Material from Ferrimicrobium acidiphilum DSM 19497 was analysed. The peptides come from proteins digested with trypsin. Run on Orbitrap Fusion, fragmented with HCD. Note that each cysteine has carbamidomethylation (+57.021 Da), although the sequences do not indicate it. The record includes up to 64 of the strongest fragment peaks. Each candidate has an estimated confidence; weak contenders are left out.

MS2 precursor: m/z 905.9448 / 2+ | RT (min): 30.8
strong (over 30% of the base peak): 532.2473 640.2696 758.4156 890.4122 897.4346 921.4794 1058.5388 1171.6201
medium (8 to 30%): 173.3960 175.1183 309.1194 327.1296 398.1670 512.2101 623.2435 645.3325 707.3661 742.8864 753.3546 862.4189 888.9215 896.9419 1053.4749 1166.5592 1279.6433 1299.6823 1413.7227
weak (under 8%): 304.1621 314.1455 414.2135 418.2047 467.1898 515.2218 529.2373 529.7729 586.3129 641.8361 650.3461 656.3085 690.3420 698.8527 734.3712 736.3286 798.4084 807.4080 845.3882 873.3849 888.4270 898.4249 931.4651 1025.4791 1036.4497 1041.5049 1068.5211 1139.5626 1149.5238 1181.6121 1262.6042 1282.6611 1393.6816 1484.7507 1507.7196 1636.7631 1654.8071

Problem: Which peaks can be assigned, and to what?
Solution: y1 175.1183; y2 304.1621; y3 418.2047; y4 532.2473; y5 645.3325; y6 758.4156; y7 921.4794; y8 1058.5388; y8^2 529.7729; y9 1171.6201; y9^2 586.3129; y10 1299.6823; y10^2 650.3461; y11 1413.7227; y11^2 707.3661; y12 1484.7507; y12^2 742.8864; b3 327.1296; b4 398.1670; b5 512.2101; b6 640.2696; b7 753.3546; b8 890.4122; b9 1053.4749; b10 1166.5592; b11 1279.6433; b12 1393.6816; b13 1507.7196; b14 1636.7631; y4-NH3 515.2218; y8-NH3 1041.5049; y10-NH3 1282.6611; y10-NH3^2 641.8361; y11-NH3^2 698.8527; y12-NH3^2 734.3712; b3-H2O 309.1194; b6-NH3 623.2435; b7-NH3 736.3286; b8-NH3 873.3849; b9-NH3 1036.4497; b10-NH3 1149.5238; a8 862.4189; a9 1025.4791; parent-H2O^2 896.9419; parent-NH3^2 897.4346; int. QAN 314.1455; int. LHY 414.2135

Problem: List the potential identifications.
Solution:
* [Gln->pyro-Glu]-QSQANQLHYLINNER	secure

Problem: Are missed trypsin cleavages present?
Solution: None.

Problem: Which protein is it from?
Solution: Cysteine-rich secretory protein family protein (FEAC_13360, A0A0D8FV72), residues 90 to 104.

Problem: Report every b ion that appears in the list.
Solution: b3, b4, b5, b6, b7, b8, b9, b10, b11, b12, b13 and b14.

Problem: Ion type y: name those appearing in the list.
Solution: y1, y2, y3, y4, y5, y6, y7, y8, y9, y10, y11 and y12.